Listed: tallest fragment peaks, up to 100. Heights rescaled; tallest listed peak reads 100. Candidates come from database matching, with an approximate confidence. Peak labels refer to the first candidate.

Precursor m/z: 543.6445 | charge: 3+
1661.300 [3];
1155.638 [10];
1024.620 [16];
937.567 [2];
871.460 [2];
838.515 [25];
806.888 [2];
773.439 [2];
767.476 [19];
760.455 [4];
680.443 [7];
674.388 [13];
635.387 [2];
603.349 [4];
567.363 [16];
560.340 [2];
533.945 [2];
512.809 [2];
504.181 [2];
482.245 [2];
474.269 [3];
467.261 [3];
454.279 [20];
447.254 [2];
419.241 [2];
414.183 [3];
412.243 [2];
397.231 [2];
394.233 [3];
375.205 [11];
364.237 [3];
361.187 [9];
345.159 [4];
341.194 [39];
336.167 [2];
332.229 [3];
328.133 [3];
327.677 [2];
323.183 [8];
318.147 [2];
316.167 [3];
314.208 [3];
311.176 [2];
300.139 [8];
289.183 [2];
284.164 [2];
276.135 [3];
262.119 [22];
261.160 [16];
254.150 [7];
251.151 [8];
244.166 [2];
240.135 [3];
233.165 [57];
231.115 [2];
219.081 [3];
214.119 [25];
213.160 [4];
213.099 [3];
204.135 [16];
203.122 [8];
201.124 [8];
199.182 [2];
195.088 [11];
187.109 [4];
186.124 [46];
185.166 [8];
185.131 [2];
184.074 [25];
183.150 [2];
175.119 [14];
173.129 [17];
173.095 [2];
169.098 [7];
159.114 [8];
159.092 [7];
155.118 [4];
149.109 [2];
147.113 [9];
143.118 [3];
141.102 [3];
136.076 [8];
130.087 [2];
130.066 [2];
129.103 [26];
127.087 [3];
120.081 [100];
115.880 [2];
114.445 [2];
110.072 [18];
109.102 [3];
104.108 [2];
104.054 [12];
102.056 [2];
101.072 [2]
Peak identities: 104.054: immonium M | 110.072: immonium H | 120.081: immonium F | 129.103: y1-H2O+ | 130.087: y1-NH3+ | 147.113: y1+ | 173.129: int(SL-CO) | 186.124: y2-H2O+ | 187.109: y2-NH3+ | 195.088: int(HG) | 201.124: int(SL) | 203.122: int(VM-CO) | 204.135: y2+ | 214.119: int(NV) | 219.081: int(MS) | 231.115: int(VM) | 233.165: a2+ | 251.151: int(LH) | 261.160: b2+ | 262.119: int(FN) | 300.139: int(VMS-H2O) | 314.208: int(SLL) | 318.147: int(VMS) | 323.183: y3-H2O+ | 341.194: y3+ | 345.159: int(NVM) | 361.187: int(FNV) | 364.237: int(LLH) | 375.205: b3+ | 454.279: y4+ | 474.269: b4+ | 512.809: y10++ | 567.363: y5+ | 680.443: y6+ | 767.476: y7+ | 838.515: y8+ | 937.567: y9+ | 1024.620: y10+ | 1155.638: y11+
Putative peptide: LFNVMSVASLLLHGK
Match probability: 99%
Alternative assignments: none close
Modified residues: none
Bonds covered: 13 of 14
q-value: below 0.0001
From protein: Uncharacterized protein (NCU00332, Q7RZN2)
Position in protein: 293-307
Neutral mass: 1627.912 Da
Residues whose order the peaks leave open: L1-F2

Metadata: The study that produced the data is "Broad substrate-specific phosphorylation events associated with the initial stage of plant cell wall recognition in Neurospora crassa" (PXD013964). The sample derives from Neurospora crassa. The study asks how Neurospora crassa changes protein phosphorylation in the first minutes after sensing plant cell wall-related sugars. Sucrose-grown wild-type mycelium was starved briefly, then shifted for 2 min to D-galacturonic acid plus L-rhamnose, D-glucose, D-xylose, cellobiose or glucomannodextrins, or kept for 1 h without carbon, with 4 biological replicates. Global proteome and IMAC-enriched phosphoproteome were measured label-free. Experimental condition: strain: FGSC 2489; genotype: wild type; medium: Vogel's salts, pre-grown on 2% sucrose; treatment: D-xylose; dose: 2 mM; time: 2 minute. Digestion: trypsin. MS used: Q Exactive.